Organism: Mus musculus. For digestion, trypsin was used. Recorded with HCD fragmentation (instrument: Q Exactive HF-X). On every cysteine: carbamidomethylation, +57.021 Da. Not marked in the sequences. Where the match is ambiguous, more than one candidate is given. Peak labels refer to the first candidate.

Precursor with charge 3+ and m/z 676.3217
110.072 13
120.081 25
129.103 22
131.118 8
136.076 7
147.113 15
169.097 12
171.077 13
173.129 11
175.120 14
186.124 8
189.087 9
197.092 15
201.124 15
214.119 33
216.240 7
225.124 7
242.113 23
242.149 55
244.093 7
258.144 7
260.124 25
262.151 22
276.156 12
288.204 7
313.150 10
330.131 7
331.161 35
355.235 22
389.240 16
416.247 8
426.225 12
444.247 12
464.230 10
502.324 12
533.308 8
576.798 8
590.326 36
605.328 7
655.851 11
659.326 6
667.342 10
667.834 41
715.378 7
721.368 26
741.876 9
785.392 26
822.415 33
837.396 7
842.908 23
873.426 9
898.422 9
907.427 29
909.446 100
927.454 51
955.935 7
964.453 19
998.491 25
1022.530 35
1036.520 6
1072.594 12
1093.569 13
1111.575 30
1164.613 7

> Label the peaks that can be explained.
y_1 147.113; y_2 276.156; y_3 389.240; y_4 502.324; y_10 1072.594; y_11(2+) 605.328; y_12(2+) 655.851; y_14(2+) 741.876; y_15(2+) 785.392; y_16(2+) 842.908; y_17(2+) 907.427; y_18(2+) 964.453; b_2 214.119; y_1-H2O 129.103; y_2-H2O 258.144; y_17-H2O(2+) 898.422; y_18-NH3(2+) 955.935; b_2-NH3 197.092; a_2 186.124; imm H 110.072

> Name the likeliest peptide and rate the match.
* VNEDSGDTHGEDAVVILEK (confidence 99%)
Probable co-eluting peptide: TSAALSTMGSAISR (2+, m/z 676.84): y_1 175.120; b_2 189.087; b_3 260.124; y_2 262.151; b_4 331.161; b_5 444.247; y_5 533.308; y_6 590.326; y_7 721.368; y_8 822.415; y_9 909.446; y_10 1022.530; y_11 1093.569; y_12 1164.613